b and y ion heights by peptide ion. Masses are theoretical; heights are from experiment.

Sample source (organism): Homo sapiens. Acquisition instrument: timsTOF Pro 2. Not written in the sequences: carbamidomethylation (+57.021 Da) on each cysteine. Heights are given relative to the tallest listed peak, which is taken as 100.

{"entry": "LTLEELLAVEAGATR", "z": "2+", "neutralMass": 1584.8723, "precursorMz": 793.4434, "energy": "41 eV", "mz_array": [1258.664, 1129.621, 1111.625, 1000.579, 887.495, 883.513, 774.410, 703.373, 699.392, 604.305, 586.308, 475.262, 404.225], "intensity_array": [37, 39, 17, 64, 17, 59, 20, 92, 47, 58, 100, 68, 41], "ion": ["y12", "y11", "b10", "y10", "y9", "b8", "y8", "y7", "b6", "y6", "b5", "y5", "y4"]}

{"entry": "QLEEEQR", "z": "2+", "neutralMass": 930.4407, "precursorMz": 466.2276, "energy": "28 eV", "mz_array": [803.389, 757.336, 690.305, 561.263, 432.220, 371.193, 303.178], "intensity_array": [25, 12, 76, 100, 32, 6, 27], "ion": ["y6", "b6", "y5", "y4", "y3", "b3", "y2"]}

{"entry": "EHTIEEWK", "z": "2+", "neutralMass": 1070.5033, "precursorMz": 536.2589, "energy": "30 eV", "mz_array": [805.409, 739.326, 704.361, 610.283, 591.277, 481.241, 462.235, 368.156, 333.192, 267.109], "intensity_array": [100, 14, 43, 31, 42, 22, 30, 26, 37, 34], "ion": ["y6", "b6", "y5", "b5", "y4", "b4", "y3", "b3", "y2", "b2"]}

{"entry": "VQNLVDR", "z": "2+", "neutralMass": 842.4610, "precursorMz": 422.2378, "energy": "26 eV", "mz_array": [744.400, 616.341, 502.298, 389.214, 290.146, 228.134], "intensity_array": [9, 100, 13, 27, 16, 12], "ion": ["y6", "y5", "y4", "y3", "y2", "b2"]}

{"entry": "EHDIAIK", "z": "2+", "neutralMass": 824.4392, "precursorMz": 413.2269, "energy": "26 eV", "mz_array": [696.404, 679.341, 566.257, 559.345, 495.220, 444.318, 382.136, 331.234, 267.109, 260.197], "intensity_array": [32, 8, 38, 34, 52, 27, 100, 58, 33, 37], "ion": ["y6", "b6", "b5", "y5", "b4", "y4", "b3", "y3", "b2", "y2"]}

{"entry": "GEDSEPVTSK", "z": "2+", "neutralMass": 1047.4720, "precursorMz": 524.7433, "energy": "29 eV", "mz_array": [862.415, 747.388, 660.356, 531.314, 518.173, 434.261, 389.130, 335.193, 302.098, 234.145], "intensity_array": [100, 25, 8, 96, 25, 32, 50, 46, 7, 8], "ion": ["y8", "y7", "y6", "y5", "b5", "y4", "b4", "y3", "b3", "y2"]}

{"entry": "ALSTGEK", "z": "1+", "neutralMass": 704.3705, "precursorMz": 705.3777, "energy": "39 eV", "mz_array": [634.341, 559.272, 521.257, 434.225, 430.230, 333.177, 276.155], "intensity_array": [51, 79, 98, 100, 88, 42, 86], "ion": ["y6", "b6", "y5", "y4", "b5", "y3", "y2"]}

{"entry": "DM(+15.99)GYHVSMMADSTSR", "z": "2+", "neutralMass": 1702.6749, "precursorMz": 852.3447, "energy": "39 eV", "mz_array": [1084.476, 1068.395, 985.408, 898.376, 806.314, 767.335, 719.282, 620.213, 565.258, 450.231, 263.070], "intensity_array": [49, 43, 19, 57, 49, 83, 75, 100, 96, 66, 89], "ion": ["y10", "b9", "y9", "y8", "b7", "y7", "b6", "b5", "y5", "y4", "b2"]}